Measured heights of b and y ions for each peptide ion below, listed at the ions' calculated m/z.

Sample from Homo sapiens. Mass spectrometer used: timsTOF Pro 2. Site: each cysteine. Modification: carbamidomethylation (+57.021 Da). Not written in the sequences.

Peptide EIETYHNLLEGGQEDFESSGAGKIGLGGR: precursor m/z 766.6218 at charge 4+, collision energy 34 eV
387.177/0.438 = b6(2+)
402.246/0.882 = y4
414.756/0.868 = y9(2+)
459.267/0.438 = y5
500.740/1.000 = b8(2+)
530.299/0.722 = y12(2+)
572.352/0.201 = y6
594.820/0.583 = y13(2+)
668.354/0.826 = y14(2+)
725.868/0.354 = y15(2+)
757.468/0.076 = y8
773.346/0.215 = b6
790.389/0.729 = y16(2+)
828.505/0.382 = y9
854.418/0.229 = y17(2+)
882.929/0.681 = y18(2+)
911.440/0.674 = y19(2+)
972.559/0.215 = y11
975.961/0.500 = y20(2+)
1000.473/0.181 = b8
1032.503/0.326 = y21(2+)
1059.591/0.354 = y12
1113.557/0.146 = b9
1188.633/0.111 = y13
1242.600/0.208 = b10

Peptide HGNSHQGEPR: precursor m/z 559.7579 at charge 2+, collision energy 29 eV
272.172/0.622 = y2
309.131/0.708 = b3
458.236/0.670 = y4
586.294/0.485 = y5
661.280/1.000 = b6
810.385/0.913 = y7
847.344/0.903 = b8
924.428/0.466 = y8
981.450/0.961 = y9

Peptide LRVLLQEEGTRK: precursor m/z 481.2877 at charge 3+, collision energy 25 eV
369.261/0.571 = b3
424.217/0.436 = y7(2+)
461.283/0.900 = y4
482.345/1.000 = b4
586.835/0.914 = y10(2+)
590.326/0.557 = y5
595.429/0.750 = b5
719.368/0.457 = y6
723.488/0.493 = b6
847.427/0.428 = y7
852.530/0.257 = b7

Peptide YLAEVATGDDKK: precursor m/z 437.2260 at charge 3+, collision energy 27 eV
348.192/0.414 = b3
390.235/0.388 = y3
477.234/0.720 = b4
481.743/1.000 = y9(2+)
505.262/0.210 = y4
562.283/0.554 = y5
576.303/0.140 = b5
663.331/0.567 = y6
734.368/0.484 = y7
805.409/0.312 = b8
833.436/0.414 = y8
962.479/0.388 = y9
1033.516/0.089 = y10

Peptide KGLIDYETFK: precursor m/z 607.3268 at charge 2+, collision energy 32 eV
294.181/0.761 = y2
395.229/0.620 = y3
412.292/0.348 = b4
524.271/0.598 = y4
527.319/0.609 = b5
687.335/0.902 = y5
690.382/0.283 = b6
802.362/0.652 = y6
819.425/0.609 = b7
915.446/0.250 = y7
920.472/0.652 = b8
1028.530/0.217 = y8
1067.541/1.000 = b9
1085.551/0.511 = y9